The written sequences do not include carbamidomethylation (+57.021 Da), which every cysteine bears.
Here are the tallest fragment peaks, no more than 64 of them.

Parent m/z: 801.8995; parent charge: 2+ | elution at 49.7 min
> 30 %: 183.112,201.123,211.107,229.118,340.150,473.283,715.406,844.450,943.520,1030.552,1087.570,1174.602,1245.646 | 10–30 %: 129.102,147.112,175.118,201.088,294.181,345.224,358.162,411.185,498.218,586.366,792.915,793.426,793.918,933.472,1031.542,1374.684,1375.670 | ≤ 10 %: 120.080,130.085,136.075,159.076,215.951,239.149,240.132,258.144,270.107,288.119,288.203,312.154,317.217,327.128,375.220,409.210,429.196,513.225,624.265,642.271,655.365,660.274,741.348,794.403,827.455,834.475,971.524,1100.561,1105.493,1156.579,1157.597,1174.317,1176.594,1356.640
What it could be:
#1 EVEASGSVEEIQGIR (0.99)
Calculated mass: 1601.7897 Da; Precursor error: -3.3 ppm; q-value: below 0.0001; Protein match: Uncharacterized protein (100680151, A0A7M7GKQ9); Residues: 80-94; Protein's organism: Nasonia vitripennis; Observed mass: 1601.784 Da; Residues whose order the peaks leave open: E1-V2
Peak identities:
175.118,y1
288.203,y2
345.224,y3
473.283,y4
586.366,y5
715.406,y6
844.450,y7
943.520,y8
1030.552,y9
1087.570,y10
1174.602,y11
1245.646,y12
1374.684,y13
229.118,b2
358.162,b3
429.196,b4
211.107,b2-H2O
340.150,b3-H2O
411.185,b4-H2O
498.218,b5-H2O
642.271,b7-H2O
201.123,a2
159.076,internal-AS
201.088,internal-EA
270.107,internal-EAS-H2O
288.119,internal-EAS

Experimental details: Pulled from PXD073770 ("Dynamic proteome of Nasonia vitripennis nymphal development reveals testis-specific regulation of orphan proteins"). Derived from Nasonia vitripennis. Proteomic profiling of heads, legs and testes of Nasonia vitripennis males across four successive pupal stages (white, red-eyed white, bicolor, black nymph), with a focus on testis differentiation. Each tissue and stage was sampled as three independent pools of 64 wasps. Proteolysis was carried out with trypsin. Recorded on Q Exactive HF.